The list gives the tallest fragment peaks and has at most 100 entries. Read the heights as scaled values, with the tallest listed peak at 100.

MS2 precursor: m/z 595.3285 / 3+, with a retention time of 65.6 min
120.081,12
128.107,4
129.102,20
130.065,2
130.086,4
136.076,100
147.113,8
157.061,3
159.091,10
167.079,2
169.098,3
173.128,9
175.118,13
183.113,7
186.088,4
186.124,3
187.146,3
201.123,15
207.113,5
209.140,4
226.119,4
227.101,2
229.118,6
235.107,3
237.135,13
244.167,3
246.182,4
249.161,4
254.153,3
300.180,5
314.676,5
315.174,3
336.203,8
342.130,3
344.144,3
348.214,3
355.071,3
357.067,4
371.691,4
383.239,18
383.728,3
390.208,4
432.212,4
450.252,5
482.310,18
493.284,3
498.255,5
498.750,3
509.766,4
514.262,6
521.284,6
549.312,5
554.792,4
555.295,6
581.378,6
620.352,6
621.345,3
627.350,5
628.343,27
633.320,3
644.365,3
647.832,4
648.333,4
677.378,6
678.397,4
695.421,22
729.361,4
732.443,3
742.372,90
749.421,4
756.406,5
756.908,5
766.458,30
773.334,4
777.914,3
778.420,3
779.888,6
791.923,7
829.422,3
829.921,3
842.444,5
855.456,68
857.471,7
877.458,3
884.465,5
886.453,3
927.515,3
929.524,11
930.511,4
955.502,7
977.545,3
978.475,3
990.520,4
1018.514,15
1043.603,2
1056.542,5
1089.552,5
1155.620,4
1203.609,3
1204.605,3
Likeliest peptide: LRDELDLYANVVHVK, very strong
PTMs: none
Error: +0.5 ppm
Bonds covered: 11 of 14
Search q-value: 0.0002
Order not fixed by the main ion series: L1-E4
Peak labels: 129.102: y1-18; 130.086: y1-17; 136.076: immonium Y; 147.113: y1; 186.088: int(AN); 201.123: int(LD-28); 207.113: int(YA-28); 209.140: int(VH-28); 229.118: int(LD); 235.107: int(YA); 237.135: int(VH); 246.182: y2; 336.203: int(VVH); 348.214: y6^2+; 371.691: b6^2+; 383.239: y3; 383.728: y7^2+; 482.310: y4; 509.766: b8^2+; 514.262: b4; 581.378: y5; 627.350: b5; 678.397: y6-17; 695.421: y6; 742.372: b6; 749.421: y7-17; 766.458: y7; 855.456: b7; 929.524: y8; 990.520: a8; 1018.514: b8; 1089.552: b9; 1203.609: b10; 1204.605: b10 iso1

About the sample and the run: Digestion enzyme: trypsin. For these measurements the instrument was Q Exactive HF.